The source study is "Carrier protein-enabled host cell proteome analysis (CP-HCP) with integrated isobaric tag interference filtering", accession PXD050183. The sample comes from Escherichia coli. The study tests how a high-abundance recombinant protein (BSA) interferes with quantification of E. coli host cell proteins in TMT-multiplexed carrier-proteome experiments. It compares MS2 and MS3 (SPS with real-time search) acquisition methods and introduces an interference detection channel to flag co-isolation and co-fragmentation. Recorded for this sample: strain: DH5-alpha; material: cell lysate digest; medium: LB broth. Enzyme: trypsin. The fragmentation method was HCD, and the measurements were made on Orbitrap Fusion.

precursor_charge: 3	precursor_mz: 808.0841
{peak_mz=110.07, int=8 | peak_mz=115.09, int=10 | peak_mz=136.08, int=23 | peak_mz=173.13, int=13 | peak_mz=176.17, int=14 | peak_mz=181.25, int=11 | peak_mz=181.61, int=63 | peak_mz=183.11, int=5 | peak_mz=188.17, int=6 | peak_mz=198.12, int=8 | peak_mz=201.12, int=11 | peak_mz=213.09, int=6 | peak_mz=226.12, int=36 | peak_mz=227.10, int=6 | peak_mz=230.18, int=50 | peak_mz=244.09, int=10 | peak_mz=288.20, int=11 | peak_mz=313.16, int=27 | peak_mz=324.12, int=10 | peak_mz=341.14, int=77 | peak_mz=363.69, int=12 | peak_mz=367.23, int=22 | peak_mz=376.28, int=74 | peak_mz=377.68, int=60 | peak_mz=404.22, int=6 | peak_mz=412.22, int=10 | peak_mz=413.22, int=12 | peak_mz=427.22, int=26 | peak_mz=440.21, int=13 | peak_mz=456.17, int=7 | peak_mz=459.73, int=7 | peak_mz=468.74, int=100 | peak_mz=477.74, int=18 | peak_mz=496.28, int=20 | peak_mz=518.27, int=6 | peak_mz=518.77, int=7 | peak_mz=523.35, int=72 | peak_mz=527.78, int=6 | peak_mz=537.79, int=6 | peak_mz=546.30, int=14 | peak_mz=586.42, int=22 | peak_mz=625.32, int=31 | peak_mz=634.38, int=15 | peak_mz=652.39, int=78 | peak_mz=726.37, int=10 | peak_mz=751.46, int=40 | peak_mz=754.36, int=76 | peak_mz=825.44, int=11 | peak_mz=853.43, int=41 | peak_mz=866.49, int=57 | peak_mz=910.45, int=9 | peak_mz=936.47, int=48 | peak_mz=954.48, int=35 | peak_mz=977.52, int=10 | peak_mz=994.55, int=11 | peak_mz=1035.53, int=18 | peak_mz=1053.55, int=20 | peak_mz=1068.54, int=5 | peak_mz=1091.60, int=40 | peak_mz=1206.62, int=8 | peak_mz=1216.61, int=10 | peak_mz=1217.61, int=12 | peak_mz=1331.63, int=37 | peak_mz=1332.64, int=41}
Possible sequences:
#1 [TMT6plex]-HEEEVTVYDPQDVEFK[TMT6plex] (prob. 99%)
Mods: a TMT 6/10/11-plex tag on the N-terminus and a TMT 6/10/11-plex tag on K16; Molecular formula: C103[13C]8H166N22[15N]2O36; Calculated mass: 2421.2106 Da; Mass error: +8.2 ppm; Matched intensity: 83%; Cleavages seen: 15 of 15; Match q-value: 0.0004; Cleavage: one end was not made by the enzyme
Peaks accounted for: immonium H 110.07, immonium Y 136.08, int(VT-CO) 173.13, int(VT-H2O) 183.11, int(PQ-CO) 198.12, int(VT) 201.12, int(DP) 213.09, int(PQ) 226.12, int(QD) 244.09, b3++ 313.16, int(DPQ) 341.14, b1 367.23, y1 376.28, b4++ 377.68, b5++ 427.22, int(PQDV) 440.21, int(DPQD) 456.17, b6-H2O++ 468.74, b6++ 477.74, b2 496.28, b7-H2O++ 518.27, b7-H2O++ 13C 518.77, y2 523.35, y7-NH3++ 537.79, y7++ 546.30, b3 625.32, y3-H2O 634.38, y3 652.39, y10-NH3++ 726.37, y4 751.46, b4 754.36, a5 825.44, b5 853.43, y5 866.49, b6-H2O 936.47, b6 954.48, y6-NH3 977.52, y6 994.55, b7-H2O 1035.53, b7 1053.55, y7 1091.60, y8 1206.62, b8 1216.61, b8 13C 1217.61, b9 1331.63, b9 13C 1332.64